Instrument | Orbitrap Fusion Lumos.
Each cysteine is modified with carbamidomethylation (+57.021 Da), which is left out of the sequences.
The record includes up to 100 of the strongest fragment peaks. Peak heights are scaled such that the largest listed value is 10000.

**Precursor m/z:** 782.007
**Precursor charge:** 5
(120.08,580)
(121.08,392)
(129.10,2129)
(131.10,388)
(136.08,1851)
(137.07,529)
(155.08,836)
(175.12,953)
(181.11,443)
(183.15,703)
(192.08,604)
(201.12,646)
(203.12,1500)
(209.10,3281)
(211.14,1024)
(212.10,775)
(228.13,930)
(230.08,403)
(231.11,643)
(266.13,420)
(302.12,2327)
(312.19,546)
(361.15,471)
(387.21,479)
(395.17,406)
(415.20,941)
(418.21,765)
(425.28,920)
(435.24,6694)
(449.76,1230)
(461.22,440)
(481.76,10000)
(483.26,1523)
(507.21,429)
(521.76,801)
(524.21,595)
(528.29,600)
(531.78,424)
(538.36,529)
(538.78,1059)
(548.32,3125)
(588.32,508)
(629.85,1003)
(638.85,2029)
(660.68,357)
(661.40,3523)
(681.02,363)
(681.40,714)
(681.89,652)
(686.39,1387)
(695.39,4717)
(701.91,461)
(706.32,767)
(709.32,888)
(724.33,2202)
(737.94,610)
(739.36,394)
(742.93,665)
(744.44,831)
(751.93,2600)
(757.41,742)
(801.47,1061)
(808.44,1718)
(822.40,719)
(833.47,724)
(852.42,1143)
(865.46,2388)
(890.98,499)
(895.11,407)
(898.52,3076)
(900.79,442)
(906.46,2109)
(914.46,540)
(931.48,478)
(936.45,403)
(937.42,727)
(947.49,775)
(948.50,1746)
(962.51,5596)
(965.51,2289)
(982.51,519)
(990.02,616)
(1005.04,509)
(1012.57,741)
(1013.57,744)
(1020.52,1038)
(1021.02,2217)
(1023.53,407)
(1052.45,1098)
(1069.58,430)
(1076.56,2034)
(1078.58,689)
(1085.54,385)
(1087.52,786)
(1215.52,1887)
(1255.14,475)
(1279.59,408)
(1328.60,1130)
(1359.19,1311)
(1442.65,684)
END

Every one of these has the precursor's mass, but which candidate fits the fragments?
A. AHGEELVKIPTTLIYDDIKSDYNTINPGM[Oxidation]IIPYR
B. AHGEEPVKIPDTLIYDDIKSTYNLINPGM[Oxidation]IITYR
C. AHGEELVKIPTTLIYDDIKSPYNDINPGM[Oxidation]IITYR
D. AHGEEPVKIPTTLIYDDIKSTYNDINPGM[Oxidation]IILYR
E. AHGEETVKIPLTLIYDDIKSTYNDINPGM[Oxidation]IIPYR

AHGEETVKIPLTLIYDDIKSTYNDINPGM[Oxidation]IIPYR, choice E.

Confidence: very strong
What each peak is: 175.12 is y1 +R | 435.24 is y3 +PY | 548.32 is y4 +I | 661.40 is y5 +I | 808.44 is y6 +M[Oxidation] | 865.46 is y7 +G | 962.51 is y8 +P | 481.76 is y8^2 | 1076.56 is y9 +N | 538.78 is y9^2 | 209.10 is b2 +AH | 266.13 is b3 +G | 395.17 is b4 +E | 524.21 is b5 +E | 724.33 is b7 +TV | 852.42 is b8 +K | 965.51 is b9 +I | 483.26 is b9^2 | 531.78 is b10^2 +P | 588.32 is b11^2 +L | 638.85 is b12^2 +T | 695.39 is b13^2 +L | 751.93 is b14^2 +I | 833.47 is b15^2 +Y | 890.98 is b16^2 +D | 948.50 is b17^2 +D | 1005.04 is b18^2 +I | 1359.19 is b24^2 | 906.46 is b24^3 | 418.21 is y3-NH3 | 744.44 is y6-CH4SO | 801.47 is y7-CH4SO | 898.52 is y8-CH4SO | 449.76 is y8-CH4SO^2 | 1012.57 is y9-CH4SO | 706.32 is b7-H2O | 947.49 is b9-H2O | 629.85 is b12-H2O^2 | 686.39 is b13-H2O^2 | 742.93 is b14-H2O^2 | 181.11 is a2 | 155.08 is int PG | 183.15 is int IP-CO | 201.12 is int TV | 211.14 is int IP | 212.10 is int NP | 228.13 is int IN | 230.08 is int ND | 302.12 is int PGM[Oxidation] | 312.19 is int PLT | 415.20 is int PGM[Oxidation]I | 425.28 is int IPLT | 507.21 is int IYDD | 528.29 is int PGM[Oxidation]II | 538.36 is int PLTLI | 136.08 is Imm-Y | 1013.57 is y9-CH4SO M+1